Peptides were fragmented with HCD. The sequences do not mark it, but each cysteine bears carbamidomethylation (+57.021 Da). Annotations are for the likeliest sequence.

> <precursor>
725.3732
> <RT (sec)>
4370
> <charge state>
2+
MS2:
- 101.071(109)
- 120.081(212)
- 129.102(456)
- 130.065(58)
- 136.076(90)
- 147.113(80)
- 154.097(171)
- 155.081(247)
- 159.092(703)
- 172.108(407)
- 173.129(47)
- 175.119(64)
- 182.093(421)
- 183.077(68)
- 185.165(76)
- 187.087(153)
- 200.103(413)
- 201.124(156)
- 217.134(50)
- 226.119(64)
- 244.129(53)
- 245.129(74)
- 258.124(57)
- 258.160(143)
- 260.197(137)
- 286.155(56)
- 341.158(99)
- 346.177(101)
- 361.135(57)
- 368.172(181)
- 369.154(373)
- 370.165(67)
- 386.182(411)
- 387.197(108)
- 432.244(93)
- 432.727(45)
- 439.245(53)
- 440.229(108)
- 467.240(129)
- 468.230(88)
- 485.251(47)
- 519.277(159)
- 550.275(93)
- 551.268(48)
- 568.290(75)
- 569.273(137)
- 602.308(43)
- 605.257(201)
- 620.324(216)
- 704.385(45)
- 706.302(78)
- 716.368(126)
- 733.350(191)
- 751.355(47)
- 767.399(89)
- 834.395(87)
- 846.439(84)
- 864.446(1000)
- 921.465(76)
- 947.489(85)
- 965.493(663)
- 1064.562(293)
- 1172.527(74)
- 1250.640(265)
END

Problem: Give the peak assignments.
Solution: y2 260.197; y4 432.244; y5 519.277; y6 620.324; y7 767.399; y8 864.446; y8++ 432.727; y9 965.493; y10 1064.562; y11 1250.640; b2 200.103; b3 386.182; b4 485.251; y8-H2O 846.439; y9-H2O 947.489; b2-H2O 182.093; b2-NH3 183.077; b3-H2O 368.172; b3-NH3 369.154; b4-H2O 467.240; b5-H2O 568.290; b5-NH3 569.273; b11-H2O 1172.527; a1 101.071; a2 172.108; precursor-H2O++ 716.368; int VT-CO 173.129; int VT 201.124; int PF-CO 217.134; int DK 244.129; int PF 245.129; int AW 258.124; int WV-CO 258.160; int WV 286.155; int TPF 346.177; int TSGD 361.135; int PFTSGD 605.257; immonium F 120.081; immonium W 159.092

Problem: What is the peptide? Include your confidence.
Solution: QAWVTPFTSGDKI
Match probability: 99%